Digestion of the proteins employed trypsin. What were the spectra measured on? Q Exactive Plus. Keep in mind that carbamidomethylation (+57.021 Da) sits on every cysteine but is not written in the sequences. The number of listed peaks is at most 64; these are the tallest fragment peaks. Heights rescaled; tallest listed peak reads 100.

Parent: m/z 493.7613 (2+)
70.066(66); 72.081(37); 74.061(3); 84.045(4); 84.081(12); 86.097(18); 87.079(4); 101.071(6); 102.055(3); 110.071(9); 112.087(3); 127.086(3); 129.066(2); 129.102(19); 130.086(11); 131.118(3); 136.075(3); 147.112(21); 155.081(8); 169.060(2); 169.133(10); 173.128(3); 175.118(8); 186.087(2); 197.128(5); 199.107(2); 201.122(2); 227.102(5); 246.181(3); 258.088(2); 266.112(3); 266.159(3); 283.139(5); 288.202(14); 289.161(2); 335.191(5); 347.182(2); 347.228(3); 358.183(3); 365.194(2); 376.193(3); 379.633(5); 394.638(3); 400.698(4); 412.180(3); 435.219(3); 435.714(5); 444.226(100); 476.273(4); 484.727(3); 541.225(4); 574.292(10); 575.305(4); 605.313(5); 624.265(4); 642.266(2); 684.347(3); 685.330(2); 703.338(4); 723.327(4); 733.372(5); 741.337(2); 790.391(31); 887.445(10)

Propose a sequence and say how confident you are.
VPGQEETVK (confident)

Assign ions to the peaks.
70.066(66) [imm. P]; 72.081(37) [imm. V]; 74.061(3) [imm. T]; 84.045(4) [imm. E-H2O]; 84.081(12) [imm. K-NH3]; 86.097(18) [?]; 87.079(4) [?]; 101.071(6) [imm. Q]; 102.055(3) [imm. E]; 110.071(9) [?]; 112.087(3) [?]; 127.086(3) [internal-PG-CO]; 129.066(2) [?]; 129.102(19) [y1-H2O]; 130.086(11) [y1-NH3]; 131.118(3) [?]; 136.075(3) [?]; 147.112(21) [y1]; 155.081(8) [internal-PG]; 169.060(2) [?]; 169.133(10) [a2]; 173.128(3) [internal-TV-CO]; 175.118(8) [?]; 186.087(2) [internal-GQ]; 197.128(5) [b2]; 199.107(2) [?]; 201.122(2) [internal-TV]; 227.102(5) [?]; 246.181(3) [y2]; 258.088(2) [?]; 266.112(3) [?]; 266.159(3) [?]; 283.139(5) [internal-PGQ]; 288.202(14) [?]; 289.161(2) [?]; 335.191(5) [?]; 347.182(2) [?]; 347.228(3) [y3]; 358.183(3) [y6-H2O²⁺]; 365.194(2) [?]; 376.193(3) [?]; 379.633(5) [?]; 394.638(3) [?]; 400.698(4) [?]; 412.180(3) [internal-PGQE]; 435.219(3) [y8-H2O²⁺]; 435.714(5) [y8-NH3²⁺]; 444.226(100) [y8²⁺]; 476.273(4) [y4]; 484.727(3) [?]; 541.225(4) [internal-PGQEE]; 574.292(10) [?]; 575.305(4) [?]; 605.313(5) [y5]; 624.265(4) [?]; 642.266(2) [?]; 684.347(3) [?]; 685.330(2) [?]; 703.338(4) [?]; 723.327(4) [b7-H2O]; 733.372(5) [y6]; 741.337(2) [b7]; 790.391(31) [y7]; 887.445(10) [y8]